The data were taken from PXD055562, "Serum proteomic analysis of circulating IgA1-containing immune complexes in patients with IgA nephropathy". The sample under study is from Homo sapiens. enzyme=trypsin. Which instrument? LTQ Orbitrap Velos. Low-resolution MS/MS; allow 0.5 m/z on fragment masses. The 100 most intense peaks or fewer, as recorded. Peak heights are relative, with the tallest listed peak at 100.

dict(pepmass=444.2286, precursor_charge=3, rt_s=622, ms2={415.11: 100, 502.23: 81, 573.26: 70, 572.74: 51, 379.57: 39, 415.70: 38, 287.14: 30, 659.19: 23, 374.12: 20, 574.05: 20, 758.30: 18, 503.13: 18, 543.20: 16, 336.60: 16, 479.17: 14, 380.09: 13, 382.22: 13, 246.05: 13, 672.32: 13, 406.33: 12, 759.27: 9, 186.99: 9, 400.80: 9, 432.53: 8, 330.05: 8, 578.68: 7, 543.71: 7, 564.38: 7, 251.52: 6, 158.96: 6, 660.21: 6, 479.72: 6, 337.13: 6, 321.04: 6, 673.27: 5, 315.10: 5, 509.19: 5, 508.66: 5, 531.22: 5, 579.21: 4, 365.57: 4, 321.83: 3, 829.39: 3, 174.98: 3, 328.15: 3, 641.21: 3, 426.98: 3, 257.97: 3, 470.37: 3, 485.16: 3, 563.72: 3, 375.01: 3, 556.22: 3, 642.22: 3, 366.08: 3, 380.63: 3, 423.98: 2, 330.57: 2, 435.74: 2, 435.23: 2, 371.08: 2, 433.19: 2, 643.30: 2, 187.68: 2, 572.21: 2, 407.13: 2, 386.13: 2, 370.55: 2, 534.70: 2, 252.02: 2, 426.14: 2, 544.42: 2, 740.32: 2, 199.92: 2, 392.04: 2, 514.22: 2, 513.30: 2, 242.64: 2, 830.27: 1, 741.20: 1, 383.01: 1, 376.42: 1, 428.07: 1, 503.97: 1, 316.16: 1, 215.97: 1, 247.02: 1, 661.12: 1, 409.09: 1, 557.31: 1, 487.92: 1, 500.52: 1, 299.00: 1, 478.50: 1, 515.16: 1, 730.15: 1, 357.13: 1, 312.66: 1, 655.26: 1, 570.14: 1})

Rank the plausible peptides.
#1 SVQESQVAQQAR (prob. 99%)

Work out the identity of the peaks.
174.98: y1; 186.99: b2; 246.05: y2; 287.14: a3 or y5(2+); 315.10: b3; 330.05: b6(2+); 336.60: y6(2+); 374.12: y3; 375.01: y3+i; 379.57: b7(2+); 400.80: y7(2+); 406.33: b8-H2O(2+); 415.11: b8(2+); 479.17: b9(2+); 485.16: y4-NH3; 502.23: y4; 503.13: y4+i; 508.66: y9(2+); 531.22: b5; 543.20: b10(2+); 556.22: y5-NH3; 557.31: y5-NH3+i; 572.74: y10(2+); 573.26: y5; 578.68: b11(2+); 641.21: b6-H2O; 659.19: b6; 660.21: b6+i; 672.32: y6; 673.27: y6+i; 758.30: b7; 759.27: b7+i; 829.39: b8; 830.27: b8+i